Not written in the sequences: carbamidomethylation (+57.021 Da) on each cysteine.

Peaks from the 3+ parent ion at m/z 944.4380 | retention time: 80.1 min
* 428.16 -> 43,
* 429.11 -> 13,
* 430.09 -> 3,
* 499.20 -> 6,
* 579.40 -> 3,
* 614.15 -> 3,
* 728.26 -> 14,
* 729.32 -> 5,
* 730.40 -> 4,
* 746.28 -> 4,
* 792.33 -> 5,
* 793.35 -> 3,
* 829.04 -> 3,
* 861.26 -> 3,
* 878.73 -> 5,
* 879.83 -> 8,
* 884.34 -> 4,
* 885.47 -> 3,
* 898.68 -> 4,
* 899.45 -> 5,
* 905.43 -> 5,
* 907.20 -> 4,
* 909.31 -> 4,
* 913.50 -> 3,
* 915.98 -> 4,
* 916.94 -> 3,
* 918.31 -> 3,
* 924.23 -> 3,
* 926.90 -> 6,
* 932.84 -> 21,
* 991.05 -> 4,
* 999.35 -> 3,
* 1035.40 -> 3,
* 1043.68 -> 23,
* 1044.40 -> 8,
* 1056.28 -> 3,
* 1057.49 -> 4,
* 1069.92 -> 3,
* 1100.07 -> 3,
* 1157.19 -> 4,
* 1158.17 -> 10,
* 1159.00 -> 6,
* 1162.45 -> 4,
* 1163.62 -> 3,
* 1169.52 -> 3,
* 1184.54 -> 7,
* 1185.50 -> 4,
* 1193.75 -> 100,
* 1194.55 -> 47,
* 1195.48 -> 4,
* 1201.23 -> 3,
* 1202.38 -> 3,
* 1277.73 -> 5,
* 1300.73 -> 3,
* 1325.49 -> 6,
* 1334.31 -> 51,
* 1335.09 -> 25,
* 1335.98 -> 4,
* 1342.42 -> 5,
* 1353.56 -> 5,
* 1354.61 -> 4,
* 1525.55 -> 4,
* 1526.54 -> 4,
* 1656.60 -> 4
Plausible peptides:
- IVEYLQSYDEITAM[+15.9949]TGDGVN[+0.9840]DAPALK with an M+1 precursor | 55%
- IVEYLQ[+0.9840]SYDEITAM[+15.9949]TGDGVN[+0.9840]DAPALK | 15%
The 1 Da shift has two readings: isotope or deamidation.
Observed mass: 2830.292 Da (M+1 peak)
Labelled peaks for the leading candidate:
y4 428.16
y5 499.20
y11 1057.49
y19^2 999.35
b6 746.28
b11 1353.56
b16^2 915.98
b6-18 728.26
y4 M+1 429.11
b11 M+1 1354.61

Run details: Enzyme: trypsin. These are CID spectra. Fragments were measured at unit resolution, so match them within 0.5 m/z.